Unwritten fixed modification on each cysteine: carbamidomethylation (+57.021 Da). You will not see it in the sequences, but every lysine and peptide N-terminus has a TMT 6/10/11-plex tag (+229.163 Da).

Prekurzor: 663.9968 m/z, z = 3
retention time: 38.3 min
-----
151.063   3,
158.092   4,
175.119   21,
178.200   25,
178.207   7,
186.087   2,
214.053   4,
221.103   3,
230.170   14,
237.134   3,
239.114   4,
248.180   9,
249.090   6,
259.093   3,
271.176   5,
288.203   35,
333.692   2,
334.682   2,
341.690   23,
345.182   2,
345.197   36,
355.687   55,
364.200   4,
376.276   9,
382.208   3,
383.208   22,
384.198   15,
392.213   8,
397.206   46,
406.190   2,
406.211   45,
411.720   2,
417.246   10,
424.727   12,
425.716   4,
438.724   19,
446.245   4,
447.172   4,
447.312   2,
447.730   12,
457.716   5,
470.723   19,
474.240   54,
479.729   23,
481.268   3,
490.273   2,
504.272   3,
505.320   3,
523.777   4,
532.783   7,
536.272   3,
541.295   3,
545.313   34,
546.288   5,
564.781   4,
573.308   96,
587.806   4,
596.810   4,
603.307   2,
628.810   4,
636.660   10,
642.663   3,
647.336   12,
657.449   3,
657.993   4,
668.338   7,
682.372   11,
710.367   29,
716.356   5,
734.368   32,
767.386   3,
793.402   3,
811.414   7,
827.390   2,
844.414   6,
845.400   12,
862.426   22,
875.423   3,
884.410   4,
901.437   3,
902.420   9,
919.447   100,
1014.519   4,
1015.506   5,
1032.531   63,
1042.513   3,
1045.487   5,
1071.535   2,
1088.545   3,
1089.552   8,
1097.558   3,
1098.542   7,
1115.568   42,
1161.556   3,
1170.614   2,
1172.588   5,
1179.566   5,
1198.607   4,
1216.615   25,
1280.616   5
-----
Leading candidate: N(deam)EVHTM(ox)LGQSTEEIR (confident, 99%)
Mods: deamidation on N1 and oxidation on M6
Formula: C79[13C]4H137N22[15N]O31S
Error: +0.5 ppm
Bonds covered: 14 of 14
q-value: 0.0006
Source protein: Apolipoprotein E (Apoe, P08226)
Residues: 130-144
Taxon: Mus musculus
Observed mass: 1988.969 Da
Residues whose order the peaks leave open: none
Fragment assignments:
y1-NH3	158.092
y1	175.119
internal-GQ	186.087
internal-HT-H2O	221.103
tag ion	230.170
internal-VH	237.134
internal-HT	239.114
internal-TM(ox)	249.090
internal-EE	259.093
y2-NH3	271.176
y2	288.203
b1	345.197
b4^2	355.687
b5-H2O^2	397.206
b5^2	406.211
y3	417.246
a2	446.245
internal-STEE	447.172
b6-H2O^2	470.723
b2	474.240
b6^2	479.729
b7^2	536.272
a3	545.313
y4	546.288
b8^2	564.781
b3	573.308
b9^2	628.810
precursor-CH4SO^3	642.663
y5	647.336
precursor-H2O^3	657.993
a4	682.372
b4	710.367
y6-H2O	716.356
y6	734.368
b5-H2O	793.402
b5	811.414
y7-H2O	844.414
y7-NH3	845.400
y7	862.426
y8-H2O	901.437
y8-NH3	902.420
y8	919.447
y9-H2O	1014.519
y9-NH3	1015.506
y9	1032.531
b7	1071.535
y10-CH4SO	1115.568
y10-H2O	1161.556
y10	1179.566
y11-CH4SO	1216.615
y11	1280.616

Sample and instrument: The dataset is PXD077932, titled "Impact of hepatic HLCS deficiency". Organism of origin: Mus musculus. Sample details: run type: fraction series; material: liver; genotype: Hlcs floxed; time: 24 h fasted; tmt mix: eGFP-injected control and iCre-injected Hlcs liver knockout; fraction: 3. Proteolysis was carried out with trypsin. The instrument was Orbitrap Fusion Lumos, and the fragmentation method was HCD.